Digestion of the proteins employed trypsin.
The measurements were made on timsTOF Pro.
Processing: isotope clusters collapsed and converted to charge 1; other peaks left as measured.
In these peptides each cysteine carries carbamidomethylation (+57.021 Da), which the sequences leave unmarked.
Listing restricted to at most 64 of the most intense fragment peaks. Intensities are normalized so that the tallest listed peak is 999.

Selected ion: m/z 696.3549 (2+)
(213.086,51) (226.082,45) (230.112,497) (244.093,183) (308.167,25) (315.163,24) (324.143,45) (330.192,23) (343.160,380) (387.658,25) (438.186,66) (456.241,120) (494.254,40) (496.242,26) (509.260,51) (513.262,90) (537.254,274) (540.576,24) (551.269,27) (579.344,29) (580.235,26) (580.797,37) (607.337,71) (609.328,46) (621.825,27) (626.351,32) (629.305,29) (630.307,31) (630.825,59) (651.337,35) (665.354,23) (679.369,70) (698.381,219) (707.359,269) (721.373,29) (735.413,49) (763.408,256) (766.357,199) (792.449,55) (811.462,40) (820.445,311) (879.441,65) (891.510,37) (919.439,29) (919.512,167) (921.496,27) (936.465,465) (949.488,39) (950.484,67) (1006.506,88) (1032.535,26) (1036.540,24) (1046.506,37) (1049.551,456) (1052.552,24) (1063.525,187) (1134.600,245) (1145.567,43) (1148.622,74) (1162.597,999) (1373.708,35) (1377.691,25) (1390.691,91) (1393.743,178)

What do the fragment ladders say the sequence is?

The 2+ precursor ion, m/z 696.3549, has neutral mass 1390.695 Da.

Stepping through the y ions from the C-terminus, beginning from water plus a proton (19.018):
y2 230.112: +211.094 = tentatively N + P, order unknown
y(n) 629.305: +399.193 = unidentified residues
y(n) 766.357: +137.052 = H
y(n) 879.441: +113.084 = L/I
y(n) 936.465: +57.024 = G
y(n) 1049.551: +113.086 = L/I
y(n) 1148.622: +99.071 = V
Last y -> MH+ (whole peptide): 243.08 = tentatively D + Q, or E + N, order unknown

b ladder from the N-terminus, baseline proton = 1.007:
b2 244.093: +243.086 = tentatively D + Q, or E + N, or G + W, order unknown
b3 343.160: +99.067 = V
b4 456.241: +113.081 = L/I
b5 513.262: +57.021 = G
b6 626.351: +113.089 = L/I
b7 763.408: +137.057 = H
b8 949.488: +186.080 = W
b9 1006.506: +57.018 = G
b10 1063.525: +57.019 = G
b11 1162.597: +99.072 = V
From the last b ion to the whole peptide (MH+ - H2O): 211.09 = tentatively N + P, order unknown

These singly charged ions give only part of the sequence: {243.086}VLGLHWGGV{211.094}. Each L may be isoleucine.

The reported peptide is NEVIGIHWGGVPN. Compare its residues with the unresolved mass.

- NE: calculated 243.086, observed 243.086
- PN: calculated 211.096, observed 211.094
Its calculated mass is 1390.699 Da, and the precursor gives 1390.695.

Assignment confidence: firm
Explained peaks: 213.086 is y2-NH3 | 226.082 is b2-H2O | 230.112 is y2 | 244.093 is b2 | 315.163 is a3 | 324.143 is int(HW) | 343.160 is b3 | 438.186 is int(HWGG) | 456.241 is b4 | 496.242 is b5-NH3 | 513.262 is b5 | 609.328 is b6-NH3 | 621.825 is b12-NH3^2 | 626.351 is b6 | 629.305 is y6 | 630.825 is y12-NH3^2 | 735.413 is a7 | 763.408 is b7 | 766.357 is y7 | 879.441 is y8 | 919.439 is y9-NH3 | 921.496 is a8 | 936.465 is y9 | 949.488 is b8 | 1006.506 is b9 | 1032.535 is y10-NH3 | 1046.506 is b10-NH3 | 1049.551 is y10 | 1063.525 is b10 | 1134.600 is a11 | 1145.567 is b11-NH3 | 1148.622 is y11 | 1162.597 is b11